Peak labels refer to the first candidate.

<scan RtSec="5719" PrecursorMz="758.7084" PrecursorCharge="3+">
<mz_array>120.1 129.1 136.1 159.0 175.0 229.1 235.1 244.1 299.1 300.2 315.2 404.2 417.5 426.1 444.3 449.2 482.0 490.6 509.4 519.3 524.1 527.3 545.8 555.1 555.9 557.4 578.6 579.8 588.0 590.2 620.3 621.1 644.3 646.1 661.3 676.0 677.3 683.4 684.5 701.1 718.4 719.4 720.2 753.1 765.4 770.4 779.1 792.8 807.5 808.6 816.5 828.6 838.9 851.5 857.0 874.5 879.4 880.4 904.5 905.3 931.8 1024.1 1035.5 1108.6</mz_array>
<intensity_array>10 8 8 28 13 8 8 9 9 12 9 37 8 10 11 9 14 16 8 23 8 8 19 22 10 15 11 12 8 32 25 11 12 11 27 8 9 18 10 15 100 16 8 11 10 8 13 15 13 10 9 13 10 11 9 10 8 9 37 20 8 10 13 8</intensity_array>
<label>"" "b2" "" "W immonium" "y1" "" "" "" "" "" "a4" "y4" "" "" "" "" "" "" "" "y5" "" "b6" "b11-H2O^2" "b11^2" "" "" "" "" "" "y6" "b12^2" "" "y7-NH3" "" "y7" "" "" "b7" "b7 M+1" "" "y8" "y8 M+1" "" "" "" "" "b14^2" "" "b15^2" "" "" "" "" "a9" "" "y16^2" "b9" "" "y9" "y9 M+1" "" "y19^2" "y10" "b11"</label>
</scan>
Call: GAVDALRPVTQMMWGAADGATR
Chance of being right: 0.99
Chemical formula: C96H156N30O30S2
Calculated mass: 2273.1045 Da
Error: -0.5 ppm
Matched intensity: 59%
Bond coverage: 14 of 21
Stretches of unproven order: G1-A2, D4-L6, P8-V9, T10-Q11, G19-T21

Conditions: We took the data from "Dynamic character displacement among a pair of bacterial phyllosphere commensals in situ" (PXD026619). The study covers Rhizobium sp. Leaf68 and Sphingomonas sp. Leaf257. Proteins were subjected to digestion with trypsin. Measured on Orbitrap Fusion (HCD). Fragments were measured at unit resolution, so match them within 0.5 m/z.